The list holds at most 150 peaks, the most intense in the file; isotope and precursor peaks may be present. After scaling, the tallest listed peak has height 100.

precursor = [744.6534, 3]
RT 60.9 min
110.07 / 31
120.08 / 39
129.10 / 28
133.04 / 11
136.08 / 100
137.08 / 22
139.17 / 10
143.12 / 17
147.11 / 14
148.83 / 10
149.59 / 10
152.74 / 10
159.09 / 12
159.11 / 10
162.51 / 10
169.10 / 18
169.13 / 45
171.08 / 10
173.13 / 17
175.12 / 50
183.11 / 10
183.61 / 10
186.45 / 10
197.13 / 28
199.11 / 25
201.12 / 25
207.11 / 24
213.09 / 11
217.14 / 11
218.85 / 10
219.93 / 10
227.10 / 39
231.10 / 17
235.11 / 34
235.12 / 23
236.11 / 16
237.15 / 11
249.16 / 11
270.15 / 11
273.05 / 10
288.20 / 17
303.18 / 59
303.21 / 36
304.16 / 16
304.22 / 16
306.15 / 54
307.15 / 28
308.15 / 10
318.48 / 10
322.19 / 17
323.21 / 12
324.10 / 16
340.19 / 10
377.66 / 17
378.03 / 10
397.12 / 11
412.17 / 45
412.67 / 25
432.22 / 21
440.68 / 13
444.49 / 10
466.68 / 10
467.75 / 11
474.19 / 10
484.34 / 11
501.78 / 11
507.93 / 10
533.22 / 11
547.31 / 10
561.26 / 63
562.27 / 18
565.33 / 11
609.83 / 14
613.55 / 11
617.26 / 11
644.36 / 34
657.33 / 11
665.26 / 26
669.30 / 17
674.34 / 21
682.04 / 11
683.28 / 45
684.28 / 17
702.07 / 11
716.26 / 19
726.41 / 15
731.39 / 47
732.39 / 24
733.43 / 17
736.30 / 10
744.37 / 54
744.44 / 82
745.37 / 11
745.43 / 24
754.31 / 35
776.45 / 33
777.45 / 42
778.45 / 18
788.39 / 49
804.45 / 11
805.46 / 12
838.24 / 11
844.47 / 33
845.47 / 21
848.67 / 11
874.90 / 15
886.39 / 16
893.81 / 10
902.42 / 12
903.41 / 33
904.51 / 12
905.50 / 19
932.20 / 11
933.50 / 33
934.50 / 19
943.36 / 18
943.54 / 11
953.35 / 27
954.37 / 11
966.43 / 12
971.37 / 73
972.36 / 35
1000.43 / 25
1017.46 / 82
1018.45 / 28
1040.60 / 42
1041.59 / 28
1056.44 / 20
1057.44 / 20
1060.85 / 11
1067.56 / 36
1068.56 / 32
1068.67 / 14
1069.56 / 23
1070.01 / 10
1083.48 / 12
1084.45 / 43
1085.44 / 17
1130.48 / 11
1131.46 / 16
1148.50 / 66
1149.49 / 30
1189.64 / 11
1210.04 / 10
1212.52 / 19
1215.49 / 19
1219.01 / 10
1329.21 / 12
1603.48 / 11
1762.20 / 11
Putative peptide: HPDFADAC[+57.0215]GLMNN[+0.9840]NIEEQR
Match probability: 0.90
Alternative assignments: -
Modified residues: carbamidomethylation on C8 and deamidation on N13 | Elemental formula: C91H138N28O34S2 | Explained intensity: 29% | Cleavages seen: 13 of 18 | Organism: Homo sapiens | Measured neutral mass: 2230.938 Da
Identified fragments: [(110.07, "H immonium"), (120.08, "F immonium"), (133.04, "C(cam) immonium"), (175.12, "y1"), (235.12, "b2"), (303.18, "y2"), (377.66, "b7++"), (432.22, "y3"), (561.26, "y4"), (562.27, "y4 isotope"), (617.26, "int(PDFADA)"), (665.26, "b12++"), (674.34, "y5"), (683.28, "b6"), (684.28, "b6 isotope"), (736.30, "b7-H2O"), (754.31, "b7"), (788.39, "y6"), (886.39, "y7-NH3"), (903.41, "y7"), (953.35, "b9-H2O"), (971.37, "b9"), (1000.43, "y8-NH3"), (1017.46, "y8"), (1084.45, "b10"), (1130.48, "y9-H2O"), (1131.46, "y9-NH3"), (1148.50, "y9"), (1215.49, "b11")]

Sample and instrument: Sample from Homo sapiens. Experimental condition: clinical group: histologically normal; time: adult; material: urinary bladder; extract: basic reversed-phase peptide fractionation; method: basic reversed-phase fractionation, LTQ Orbitrap Elite; fraction: 01. Peptides were generated by digestion with trypsin. Precursors were fragmented using HCD.